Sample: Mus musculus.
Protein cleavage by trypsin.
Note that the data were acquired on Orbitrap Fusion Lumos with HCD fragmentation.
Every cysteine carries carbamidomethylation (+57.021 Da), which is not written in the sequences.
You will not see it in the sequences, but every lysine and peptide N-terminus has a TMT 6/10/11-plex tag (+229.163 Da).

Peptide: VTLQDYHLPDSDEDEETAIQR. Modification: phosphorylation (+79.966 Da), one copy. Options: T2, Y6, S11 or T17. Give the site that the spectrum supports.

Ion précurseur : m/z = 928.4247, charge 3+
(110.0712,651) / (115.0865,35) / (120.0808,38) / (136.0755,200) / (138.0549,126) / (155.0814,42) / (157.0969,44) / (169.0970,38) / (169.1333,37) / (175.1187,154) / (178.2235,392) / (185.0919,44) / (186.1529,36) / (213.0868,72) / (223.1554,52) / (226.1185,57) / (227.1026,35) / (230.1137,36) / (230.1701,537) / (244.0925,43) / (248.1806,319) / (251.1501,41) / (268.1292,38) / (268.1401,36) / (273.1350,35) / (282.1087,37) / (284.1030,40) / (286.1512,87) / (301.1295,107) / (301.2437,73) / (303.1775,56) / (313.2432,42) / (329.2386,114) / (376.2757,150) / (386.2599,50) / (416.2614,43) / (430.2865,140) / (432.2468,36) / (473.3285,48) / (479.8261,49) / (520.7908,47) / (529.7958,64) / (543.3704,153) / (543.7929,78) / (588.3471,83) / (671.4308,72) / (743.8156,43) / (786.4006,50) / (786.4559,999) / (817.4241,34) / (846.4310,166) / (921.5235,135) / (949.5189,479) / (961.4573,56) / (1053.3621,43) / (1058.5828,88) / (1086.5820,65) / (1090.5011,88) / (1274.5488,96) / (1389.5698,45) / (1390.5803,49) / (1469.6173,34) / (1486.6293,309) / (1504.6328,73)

The location is S11: VTLQDYHLPDS(ph)DEDEETAIQR. S11 fits b7++ at 543.7929, b6 at 949.5189 and b7 at 1086.5820; the alternative, Y6, fails to. The fragment evidence, y5 at 588.3471, y7 at 846.4310 and y9 at 1090.5011, agrees with S11 but not with T17. Placement on S11 fits b3 at 543.3704, b5 at 786.4559 and b6 at 949.5189; placement on T2 does not.

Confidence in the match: 99%
Annotated peaks: [(175.1187, "y1"), (303.1775, "y2"), (416.2614, "y3"), (588.3471, "y5"), (846.4310, "y7"), (961.4573, "y8"), (1090.5011, "y9"), (329.2386, "b1"), (430.2865, "b2"), (543.3704, "b3"), (671.4308, "b4"), (786.4559, "b5"), (949.5189, "b6"), (1086.5820, "b7"), (543.7929, "b7++"), (286.1512, "y2-NH3"), (1274.5488, "y11-H3PO4"), (1389.5698, "y12-H3PO4"), (1486.6293, "y13-H3PO4"), (743.8156, "y13-H3PO4++"), (301.2437, "a1"), (921.5235, "a6"), (1058.5828, "a7"), (185.0919, "internal PD-CO"), (213.0868, "internal PD"), (223.1554, "internal HL-CO"), (244.0925, "internal QD"), (251.1501, "internal HL"), (273.1350, "internal YH-CO"), (301.1295, "internal YH"), (110.0712, "imm. H"), (136.0755, "imm. Y"), (230.1701, "whole tag"), (1390.5803, "y12-H3PO4 13C")]